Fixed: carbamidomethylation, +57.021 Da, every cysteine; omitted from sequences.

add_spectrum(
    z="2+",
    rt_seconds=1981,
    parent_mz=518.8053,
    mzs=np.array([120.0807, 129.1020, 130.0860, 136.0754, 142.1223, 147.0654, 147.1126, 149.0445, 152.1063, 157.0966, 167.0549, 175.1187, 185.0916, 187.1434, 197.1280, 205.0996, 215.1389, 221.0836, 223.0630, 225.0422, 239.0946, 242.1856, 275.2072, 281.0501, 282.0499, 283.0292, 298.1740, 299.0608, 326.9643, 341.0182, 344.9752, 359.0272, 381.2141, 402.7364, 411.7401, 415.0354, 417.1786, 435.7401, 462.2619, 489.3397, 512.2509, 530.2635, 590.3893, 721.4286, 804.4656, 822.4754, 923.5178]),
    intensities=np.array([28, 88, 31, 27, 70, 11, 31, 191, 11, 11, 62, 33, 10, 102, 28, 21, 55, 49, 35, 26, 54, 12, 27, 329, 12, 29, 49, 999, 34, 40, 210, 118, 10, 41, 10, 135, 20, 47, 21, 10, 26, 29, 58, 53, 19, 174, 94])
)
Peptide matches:
1. ITTMTTLKK 0.99
PTMs: none; Molecular formula: C45H85N11O14S; Mass error: -3.6 ppm; Matched intensity: 26%; Cleavages seen: 7 of 8; Protein: BBSome complex member BBS1 (BBS1, Q8NFJ9); Location: 200-208; Organism: Homo sapiens; Residues whose order the peaks leave open: T6-L7
Fragment ions:
129.10: y1-H2O
130.09: y1-NH3
147.11: y1
187.14: a2
197.13: b2-H2O
215.14: b2
275.21: y2
298.17: b3-H2O
402.74: y7-H2O++
411.74: y7++
462.26: y8++
489.34: y4
530.26: b5-H2O
590.39: y5
721.43: y6
804.47: y7-H2O
822.48: y7
923.52: y8

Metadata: The sample analysed here came from Homo sapiens. Ions fragmented via HCD.